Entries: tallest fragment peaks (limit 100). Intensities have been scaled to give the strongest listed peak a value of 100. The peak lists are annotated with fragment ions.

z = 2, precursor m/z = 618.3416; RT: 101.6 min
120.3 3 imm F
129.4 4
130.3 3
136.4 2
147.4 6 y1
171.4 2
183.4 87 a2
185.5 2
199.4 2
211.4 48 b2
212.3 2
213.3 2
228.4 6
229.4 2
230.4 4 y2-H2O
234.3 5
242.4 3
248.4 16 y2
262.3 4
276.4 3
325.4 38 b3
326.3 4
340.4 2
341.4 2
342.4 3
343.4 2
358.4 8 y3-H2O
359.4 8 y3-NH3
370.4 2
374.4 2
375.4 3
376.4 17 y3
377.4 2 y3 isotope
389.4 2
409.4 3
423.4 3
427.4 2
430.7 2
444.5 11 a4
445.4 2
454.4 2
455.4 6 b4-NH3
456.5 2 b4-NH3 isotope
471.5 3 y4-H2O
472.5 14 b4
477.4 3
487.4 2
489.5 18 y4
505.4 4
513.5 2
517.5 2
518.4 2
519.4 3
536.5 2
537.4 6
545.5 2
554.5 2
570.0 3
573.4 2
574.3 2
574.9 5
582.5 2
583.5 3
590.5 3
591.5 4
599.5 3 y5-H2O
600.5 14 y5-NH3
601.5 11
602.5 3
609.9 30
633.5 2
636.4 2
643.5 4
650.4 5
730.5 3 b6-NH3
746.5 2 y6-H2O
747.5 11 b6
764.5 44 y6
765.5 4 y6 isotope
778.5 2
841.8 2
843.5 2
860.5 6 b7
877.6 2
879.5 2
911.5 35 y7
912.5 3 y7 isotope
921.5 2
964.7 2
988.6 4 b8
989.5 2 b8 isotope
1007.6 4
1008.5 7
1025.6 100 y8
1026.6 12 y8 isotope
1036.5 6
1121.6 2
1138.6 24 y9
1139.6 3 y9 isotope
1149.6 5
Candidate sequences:
* PLNFFQIQTK	99%
Mods: none; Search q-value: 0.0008; Measured neutral mass: 1234.669 Da; Termini: one end was not made by the enzyme; Order not fixed by the main ion series: F5-Q6

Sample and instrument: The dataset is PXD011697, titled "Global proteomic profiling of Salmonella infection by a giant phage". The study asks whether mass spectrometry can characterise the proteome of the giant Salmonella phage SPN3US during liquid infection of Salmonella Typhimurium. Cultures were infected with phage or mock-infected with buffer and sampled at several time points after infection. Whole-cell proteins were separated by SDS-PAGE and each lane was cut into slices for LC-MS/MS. Sample conditions: organism: Salmonella enterica serovar Typhimurium; material: cells; medium: M9CA medium with glucose. Digested with trypsin. The mass spectrometer used for acquisition was Orbitrap Fusion Lumos. The fragment scans are low resolution (about ±0.5 m/z).